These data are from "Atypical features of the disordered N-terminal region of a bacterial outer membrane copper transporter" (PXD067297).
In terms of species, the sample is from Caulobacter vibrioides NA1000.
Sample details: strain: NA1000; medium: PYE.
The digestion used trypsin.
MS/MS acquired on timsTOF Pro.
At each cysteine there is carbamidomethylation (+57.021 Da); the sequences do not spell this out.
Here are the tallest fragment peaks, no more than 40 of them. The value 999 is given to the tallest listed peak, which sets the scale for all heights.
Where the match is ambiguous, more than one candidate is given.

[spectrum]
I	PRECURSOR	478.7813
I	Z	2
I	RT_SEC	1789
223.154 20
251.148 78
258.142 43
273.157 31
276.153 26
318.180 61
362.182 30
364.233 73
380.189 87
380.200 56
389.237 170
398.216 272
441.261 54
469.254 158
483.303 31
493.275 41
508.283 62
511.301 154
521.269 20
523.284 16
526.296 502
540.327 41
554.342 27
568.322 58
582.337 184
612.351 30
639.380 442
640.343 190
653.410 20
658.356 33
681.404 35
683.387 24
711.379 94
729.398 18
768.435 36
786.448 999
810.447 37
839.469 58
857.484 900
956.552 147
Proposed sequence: VAFLHLEK
Conf.: 99%
Also possible: nothing close
Monoisotopic mass: 955.5491 Da; Precursor mass error: -1.1 ppm; Share of listed intensity explained: 85%; Bonds covered: 7 of 7; Protein: Adenosylhomocysteinase (ahcY, Q9ABH0); Location: 425-432; Species: Caulobacter vibrioides; Stretches of unproven order: none
Annotated peaks: 786.448 is y6; 857.484 is y7; 526.296 is y4; 639.380 is y5; 398.216 is int(FLH); 389.237 is y3; 469.254 is int(AFLH); 511.301 is int(FLHL); 956.552 is p; 380.189 is int(HLE); 251.148 is int(LH); 364.233 is int(LHL); 508.283 is y4-18; 318.180 is b3; 568.322 is b5; 839.469 is y7-18; 258.142 is y2-18; 540.327 is a5; 493.275 is int(LHLE); 810.447 is b7; 768.435 is y6-18; 681.404 is b6; 362.182 is int(HLE-18); 276.153 is y2; 653.410 is a6; 223.154 is int(LH-28)